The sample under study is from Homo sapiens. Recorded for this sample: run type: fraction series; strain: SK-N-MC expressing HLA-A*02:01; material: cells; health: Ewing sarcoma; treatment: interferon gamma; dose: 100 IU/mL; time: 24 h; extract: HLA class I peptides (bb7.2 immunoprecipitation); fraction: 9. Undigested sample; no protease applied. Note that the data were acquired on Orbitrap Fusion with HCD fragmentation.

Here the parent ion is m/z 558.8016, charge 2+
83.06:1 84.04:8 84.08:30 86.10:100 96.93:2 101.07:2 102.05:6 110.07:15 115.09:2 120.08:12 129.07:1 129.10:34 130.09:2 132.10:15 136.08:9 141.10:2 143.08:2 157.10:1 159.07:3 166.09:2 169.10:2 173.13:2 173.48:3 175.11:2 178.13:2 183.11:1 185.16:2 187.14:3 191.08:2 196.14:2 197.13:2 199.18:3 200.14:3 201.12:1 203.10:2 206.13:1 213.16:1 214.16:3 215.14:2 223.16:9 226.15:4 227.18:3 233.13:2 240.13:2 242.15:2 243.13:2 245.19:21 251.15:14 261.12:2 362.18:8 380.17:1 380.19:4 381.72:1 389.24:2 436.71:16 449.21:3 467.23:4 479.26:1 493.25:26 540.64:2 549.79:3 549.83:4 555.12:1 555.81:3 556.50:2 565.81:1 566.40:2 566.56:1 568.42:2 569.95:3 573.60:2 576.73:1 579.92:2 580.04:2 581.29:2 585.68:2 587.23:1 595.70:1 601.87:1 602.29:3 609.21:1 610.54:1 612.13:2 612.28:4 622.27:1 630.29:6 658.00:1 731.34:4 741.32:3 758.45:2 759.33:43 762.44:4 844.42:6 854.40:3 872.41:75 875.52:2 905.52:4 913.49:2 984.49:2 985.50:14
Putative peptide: HLESYEILL
Assignment confidence: 99%
Theoretical neutral mass: 1115.5863 Da
Error: +2.1 ppm
Bonds covered: 7 of 8
Protein match: WASH complex subunit 4 (WASHC4, Q2M389)
Protein positions: 649-657
Observed mass: 1115.589 Da
Order not shown by the fragments: H1-L2
Annotation:
84.04 → E-H2O immonium
86.10 → L/I immonium
102.05 → E immonium
110.07 → H immonium
132.10 → y1
136.08 → Y immonium
215.14 → int. LE-CO
223.16 → a2
227.18 → y2-H2O
243.13 → int. LE
245.19 → y2
251.15 → b2
362.18 → b3-H2O
380.17 → b6 2+
380.19 → b3
436.71 → b7 2+
449.21 → b4-H2O
467.23 → b4
493.25 → b8 2+
549.79 → parent-H2O 2+
602.29 → a5
612.28 → b5-H2O
630.29 → b5
731.34 → a6
741.32 → b6-H2O
759.33 → b6
844.42 → a7
854.40 → b7-H2O
872.41 → b7
985.50 → b8